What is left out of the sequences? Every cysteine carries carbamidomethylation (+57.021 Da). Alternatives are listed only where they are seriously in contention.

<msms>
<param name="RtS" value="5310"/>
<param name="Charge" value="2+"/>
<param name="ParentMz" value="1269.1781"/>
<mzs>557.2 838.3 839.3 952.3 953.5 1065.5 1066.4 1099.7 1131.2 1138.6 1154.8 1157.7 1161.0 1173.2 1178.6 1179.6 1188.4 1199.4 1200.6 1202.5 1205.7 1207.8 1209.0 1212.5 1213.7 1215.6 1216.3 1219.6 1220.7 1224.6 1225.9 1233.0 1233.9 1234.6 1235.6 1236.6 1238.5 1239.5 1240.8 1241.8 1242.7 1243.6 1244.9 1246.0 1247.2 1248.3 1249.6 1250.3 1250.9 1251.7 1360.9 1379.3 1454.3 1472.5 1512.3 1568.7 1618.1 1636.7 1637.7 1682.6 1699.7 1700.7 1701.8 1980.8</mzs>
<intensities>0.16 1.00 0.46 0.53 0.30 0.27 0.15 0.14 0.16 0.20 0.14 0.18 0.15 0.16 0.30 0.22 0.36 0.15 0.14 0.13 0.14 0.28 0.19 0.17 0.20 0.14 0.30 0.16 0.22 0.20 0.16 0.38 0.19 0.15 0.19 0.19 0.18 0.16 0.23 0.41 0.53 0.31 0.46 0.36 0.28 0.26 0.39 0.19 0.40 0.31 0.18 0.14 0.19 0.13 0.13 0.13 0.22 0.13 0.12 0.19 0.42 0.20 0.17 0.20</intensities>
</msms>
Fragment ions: 557.2 is y5+, 838.3 is y8+, 952.3 is y9+, 1065.5 is y10+, 1178.6 is y11+, 1636.7 is y15+, 1472.5 is b13+, 1699.7 is b15+, 1980.8 is b18+, 1568.7 is b14-NH3+, 1682.6 is b15-NH3+, 839.3 is y8+ isotope, 953.5 is y9+ isotope, 1066.4 is y10+ isotope, 1179.6 is y11+ isotope, 1637.7 is y15+ isotope, 1700.7 is b15+ isotope
Peptide matches:
#1 ALMDINENPVYVLLNPAINPAQK - highly likely, 90%
Molecular formula: C114H185N29O34S; Mass error: +2.2 ppm; Explained intensity: 31%; Measured neutral mass: 2536.342 Da; Residues whose order the peaks leave open: A1-N8, P9-V12, P16-I18, N19-K23

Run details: Proteolytic enzyme: trypsin. Frag. method: CID. Fragment tolerance: 0.5 m/z.